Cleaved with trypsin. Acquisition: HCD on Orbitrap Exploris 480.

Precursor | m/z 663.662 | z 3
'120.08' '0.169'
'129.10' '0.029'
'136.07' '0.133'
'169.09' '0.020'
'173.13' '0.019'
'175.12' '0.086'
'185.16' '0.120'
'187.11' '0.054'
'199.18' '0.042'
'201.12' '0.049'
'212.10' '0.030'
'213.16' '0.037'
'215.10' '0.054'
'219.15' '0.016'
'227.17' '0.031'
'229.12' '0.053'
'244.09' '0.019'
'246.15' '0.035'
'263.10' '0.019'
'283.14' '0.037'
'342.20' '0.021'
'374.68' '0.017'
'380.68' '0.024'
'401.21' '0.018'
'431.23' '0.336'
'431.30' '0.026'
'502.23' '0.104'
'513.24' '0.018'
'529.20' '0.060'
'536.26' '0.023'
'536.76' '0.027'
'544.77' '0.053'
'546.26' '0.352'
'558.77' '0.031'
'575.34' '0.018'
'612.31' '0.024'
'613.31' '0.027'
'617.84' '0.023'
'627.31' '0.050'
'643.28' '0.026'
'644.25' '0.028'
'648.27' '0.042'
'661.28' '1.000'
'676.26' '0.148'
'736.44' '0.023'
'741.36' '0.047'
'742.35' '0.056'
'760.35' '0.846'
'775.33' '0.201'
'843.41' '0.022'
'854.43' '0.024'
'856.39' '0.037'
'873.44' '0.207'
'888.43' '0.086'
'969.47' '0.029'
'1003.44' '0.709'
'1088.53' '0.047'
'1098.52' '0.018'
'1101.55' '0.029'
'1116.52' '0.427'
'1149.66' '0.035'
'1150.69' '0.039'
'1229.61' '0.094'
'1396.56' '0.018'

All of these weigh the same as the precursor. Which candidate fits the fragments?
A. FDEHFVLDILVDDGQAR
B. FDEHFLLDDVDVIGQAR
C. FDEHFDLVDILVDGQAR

(A)
b and y ions matched in the spectrum: 19 for A, 6 for B and 9 for C.

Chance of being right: 0.99
Matched peaks: 661.28 y6; 760.35 y7; 1003.44 b8; 1116.52 b9; 546.26 y5; 431.23 y4; 873.44 y8; 775.33 b6; 120.08 F immonium; 676.26 b5; 185.16 internal VL-CO; 502.23 b8^2+; 1229.61 b10; 888.43 b7; 175.12 y1; 529.20 b4; 742.35 y7-H2O; 187.11 internal VD-CO; 215.10 internal VD; 229.12 internal LD; 201.12 internal LD-CO; 1088.53 a9; 199.18 internal IL-CO; 648.27 a5; 213.16 internal VL; 246.15 y2; 558.77 b9^2+; 227.17 internal IL; 1101.55 y10; 644.25 y6-NH3; 643.28 y6-H2O; 380.68 y7^2+; 342.20 internal LDI; 263.10 b2; 1098.52 b9-H2O; 513.24 internal EHFV